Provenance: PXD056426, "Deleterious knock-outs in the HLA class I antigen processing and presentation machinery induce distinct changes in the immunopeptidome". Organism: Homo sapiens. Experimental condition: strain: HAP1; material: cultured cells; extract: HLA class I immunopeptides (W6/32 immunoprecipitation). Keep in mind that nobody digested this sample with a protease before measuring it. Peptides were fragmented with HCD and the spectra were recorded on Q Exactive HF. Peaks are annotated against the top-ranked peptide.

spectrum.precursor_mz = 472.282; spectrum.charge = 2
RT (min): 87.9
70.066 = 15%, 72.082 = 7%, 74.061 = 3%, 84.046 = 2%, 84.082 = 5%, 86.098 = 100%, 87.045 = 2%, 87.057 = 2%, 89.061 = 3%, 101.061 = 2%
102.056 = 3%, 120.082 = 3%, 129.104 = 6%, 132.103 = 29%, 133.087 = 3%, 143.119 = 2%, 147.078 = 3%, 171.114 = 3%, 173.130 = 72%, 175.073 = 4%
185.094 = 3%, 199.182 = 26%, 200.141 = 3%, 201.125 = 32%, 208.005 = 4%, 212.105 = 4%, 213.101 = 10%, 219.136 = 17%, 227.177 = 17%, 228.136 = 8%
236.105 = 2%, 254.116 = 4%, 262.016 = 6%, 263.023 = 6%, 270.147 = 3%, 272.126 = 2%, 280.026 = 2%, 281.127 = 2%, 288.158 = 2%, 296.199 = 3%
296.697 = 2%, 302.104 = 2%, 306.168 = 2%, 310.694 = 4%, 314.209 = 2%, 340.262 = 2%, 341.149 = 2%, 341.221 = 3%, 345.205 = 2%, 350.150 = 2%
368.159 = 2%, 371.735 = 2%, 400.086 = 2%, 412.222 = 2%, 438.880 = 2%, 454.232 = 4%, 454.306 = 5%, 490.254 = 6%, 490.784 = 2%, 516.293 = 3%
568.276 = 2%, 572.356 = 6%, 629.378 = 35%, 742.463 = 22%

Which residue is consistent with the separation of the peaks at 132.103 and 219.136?
The gap amounts to 87.033; the matching residue is serine (S) at residue mass 87.032.

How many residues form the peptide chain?
9 residues long.

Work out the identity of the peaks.
P immonium 70.066; L/I immonium 86.098; N immonium 87.057; y1 132.103; internal SS-CO 147.078; internal SS 175.073; internal PS 185.094; a2 199.182; internal IN-CO 200.141; y2-H2O 201.125; internal NP 212.105; y2 219.136; b2 227.177; internal IN 228.136; internal PSS-H2O 254.116; internal PSS 272.126; y3-H2O 288.158; y3 306.168; b3 340.262; internal IIN 341.221; internal INPS 412.222; b4 454.306; y5 490.254

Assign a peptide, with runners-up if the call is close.
1. IIINPSSSL 99%

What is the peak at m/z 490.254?
Assignment for m/z 490.254: y5, i.e. the last 5 residues (PSSSL), charge 1+.

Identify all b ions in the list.
b2, b3 and b4.